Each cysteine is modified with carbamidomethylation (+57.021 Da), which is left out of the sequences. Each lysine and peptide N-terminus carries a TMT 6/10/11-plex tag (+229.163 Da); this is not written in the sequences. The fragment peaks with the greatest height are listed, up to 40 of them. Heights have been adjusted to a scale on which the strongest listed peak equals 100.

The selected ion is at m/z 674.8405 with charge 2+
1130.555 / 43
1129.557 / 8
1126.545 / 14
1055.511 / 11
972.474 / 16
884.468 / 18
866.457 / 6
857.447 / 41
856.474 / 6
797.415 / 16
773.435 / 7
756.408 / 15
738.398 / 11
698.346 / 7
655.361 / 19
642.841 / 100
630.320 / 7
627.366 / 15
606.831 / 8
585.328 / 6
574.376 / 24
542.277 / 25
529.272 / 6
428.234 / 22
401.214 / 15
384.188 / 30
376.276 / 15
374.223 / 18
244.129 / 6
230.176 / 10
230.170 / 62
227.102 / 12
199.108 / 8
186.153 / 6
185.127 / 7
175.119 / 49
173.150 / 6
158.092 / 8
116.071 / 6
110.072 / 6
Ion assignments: 175.119 y1, 401.214 y3, 529.272 y4, 630.320 y5, 857.447 y7, 972.474 y8, 158.092 y1-17, 384.188 y3-17, 428.234 b2-64, 542.277 b3-64, 655.361 b4-64, 756.408 b5-64, 884.468 b6-64, 642.841 prec-64^2+, 230.170 cleaved tag
Peptide matches:
* M[Oxidation]DNITQPER - 99%
Chemical formula: C52[13C]4H94N15[15N]O20S; Precursor error: +0.7 ppm; Matched intensity: 61%; Bond coverage: 6 of 8; Source protein: Importin-11 (IPO11, Q9UI26); Protein's organism: Homo sapiens

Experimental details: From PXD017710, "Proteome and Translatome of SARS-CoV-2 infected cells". Species sampled: Homo sapiens. Conditions of this sample: run type: fraction series; material: cells; fraction: 2. Protein digestion was performed with trypsin. MS instrument: Q Exactive HF | fragmentation: HCD.